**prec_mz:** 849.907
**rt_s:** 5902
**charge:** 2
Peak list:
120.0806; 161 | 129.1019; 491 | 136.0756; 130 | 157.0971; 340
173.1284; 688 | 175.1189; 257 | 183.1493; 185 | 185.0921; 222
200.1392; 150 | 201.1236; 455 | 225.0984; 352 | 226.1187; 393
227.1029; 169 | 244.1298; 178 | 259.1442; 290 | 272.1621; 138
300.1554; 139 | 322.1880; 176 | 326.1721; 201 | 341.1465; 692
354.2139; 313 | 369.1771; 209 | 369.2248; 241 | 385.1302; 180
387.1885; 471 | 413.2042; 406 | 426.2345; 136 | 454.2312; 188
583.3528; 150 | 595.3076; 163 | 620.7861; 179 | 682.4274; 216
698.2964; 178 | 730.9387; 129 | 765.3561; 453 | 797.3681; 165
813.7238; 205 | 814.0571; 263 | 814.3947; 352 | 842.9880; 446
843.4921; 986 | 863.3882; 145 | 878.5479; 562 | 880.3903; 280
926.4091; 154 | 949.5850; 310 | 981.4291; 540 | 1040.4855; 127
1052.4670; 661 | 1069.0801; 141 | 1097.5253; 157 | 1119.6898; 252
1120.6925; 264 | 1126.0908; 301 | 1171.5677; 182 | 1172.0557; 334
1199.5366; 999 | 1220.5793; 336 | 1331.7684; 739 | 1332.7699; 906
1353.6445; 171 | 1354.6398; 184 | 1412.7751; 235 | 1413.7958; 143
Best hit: SIADIFATDGEQEFR
Certainty: strong
Next best: none found
Theoretical neutral mass: 1697.7897 Da
Intensity explained: 28%
Bond coverage: 10 of 14
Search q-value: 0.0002
Taxon: Mycobacterium tuberculosis
Peak assignments: y1 +R (175.1189), y2 +F (322.1880), y6 (765.3561), y7 +D (880.3903), y8 +T (981.4291), y9 +A (1052.4670), y10 +F (1199.5366), b2 +SI (201.1236), b3 +A (272.1621), b4 +D (387.1885), b4-H2O (369.1771), a2 (173.1284), internal IAD (300.1554), Imm-F (120.0806)
Likely co-fragmented peptide: SPLDFTSDPGAKPDGIAPVVLTPPR, 3+, precursor 849.79. Ions: b2 (185.0921), y3 (369.2248), b4 (413.2042), y6 (682.4274), y8 (878.5479), y9 (949.5850), y11 (1119.6898), y13 (1331.7684)

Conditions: The biological material was derived from Mycobacterium tuberculosis H37Rv. Cultures induced with anhydrotetracycline 36 h, labelled with azidohomoalanine 12 h; newly synthesized proteins captured on alkyne click-chemistry resin, on-column trypsin digestion; label-free LC-MS/MS on Orbitrap Eclipse. The peptides result from digestion with trypsin. Which instrument? Orbitrap Eclipse.